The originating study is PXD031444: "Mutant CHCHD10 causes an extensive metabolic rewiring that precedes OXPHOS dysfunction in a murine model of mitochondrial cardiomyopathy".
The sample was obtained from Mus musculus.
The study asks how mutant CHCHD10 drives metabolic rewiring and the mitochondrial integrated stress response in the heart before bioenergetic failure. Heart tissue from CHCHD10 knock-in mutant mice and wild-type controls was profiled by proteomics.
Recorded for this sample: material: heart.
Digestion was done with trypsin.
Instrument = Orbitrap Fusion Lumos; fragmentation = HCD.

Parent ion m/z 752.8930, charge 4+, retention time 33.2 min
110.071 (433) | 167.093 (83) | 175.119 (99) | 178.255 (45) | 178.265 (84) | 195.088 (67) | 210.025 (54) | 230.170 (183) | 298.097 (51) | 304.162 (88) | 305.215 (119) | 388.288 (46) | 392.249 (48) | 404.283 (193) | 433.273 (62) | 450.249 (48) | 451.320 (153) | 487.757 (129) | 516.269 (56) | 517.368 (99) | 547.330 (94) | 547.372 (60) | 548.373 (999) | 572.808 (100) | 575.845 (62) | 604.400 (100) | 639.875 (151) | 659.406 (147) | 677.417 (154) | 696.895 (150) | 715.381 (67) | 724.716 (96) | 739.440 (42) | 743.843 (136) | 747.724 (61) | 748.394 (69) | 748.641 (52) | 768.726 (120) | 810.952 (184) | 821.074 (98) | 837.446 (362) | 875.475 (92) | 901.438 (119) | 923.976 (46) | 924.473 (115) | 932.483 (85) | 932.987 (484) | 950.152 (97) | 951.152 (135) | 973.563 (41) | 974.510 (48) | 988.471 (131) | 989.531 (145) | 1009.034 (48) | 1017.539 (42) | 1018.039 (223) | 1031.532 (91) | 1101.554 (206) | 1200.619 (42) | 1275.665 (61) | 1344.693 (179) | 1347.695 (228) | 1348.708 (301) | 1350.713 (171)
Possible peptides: {"[TMTpro]-QK[TMTpro]NNGQNLDEDLGHC[Carbamidomethyl]EPK[TMTpro]": "high"}
Modified residues: a TMTpro tag on the N-terminus, a TMTpro tag on K2, carbamidomethylation on C15 and a TMTpro tag on K18; Precursor error: -5.8 ppm; Bond coverage: 14 of 17; Taxon: Mus musculus; Order not shown by the fragments: K2-N4, L8-D9
Annotated peaks: imm(H) = 110.07; int GH-CO = 167.09; int GH = 195.09; int HC[Carbamidomethyl] = 298.10; whole tag = 305.22; b1 = 433.27; y1 = 451.32; y5++ = 487.76; y6++ = 516.27; b4++ = 547.33; y2 = 548.37; y7++ = 572.81; b5++ = 575.85; b6++ = 639.88; y3-H2O = 659.41; y3 = 677.42; b7++ = 696.90; b14+++ = 724.72; y10-NH3++ = 743.84; p-H2O++++ = 748.39; p-NH3++++ = 748.64; b9++ = 810.95; b16+++ = 821.07; y4 = 837.45; b10++ = 875.48; b11-H2O++ = 923.98; b11-NH3++ = 924.47; b11++ = 932.99; y5 = 974.51; b12++ = 989.53; b13-H2O++ = 1009.03; b13++ = 1018.04; y6 = 1031.53
Probably co-isolated: [TMTpro]-VLSPSGQVEER [z=2] - y1 = 175.12; y2 = 304.16; b2 = 517.37; b3 = 604.40; y8 = 901.44; b7 = 973.56; y9 = 988.47; y10 = 1101.55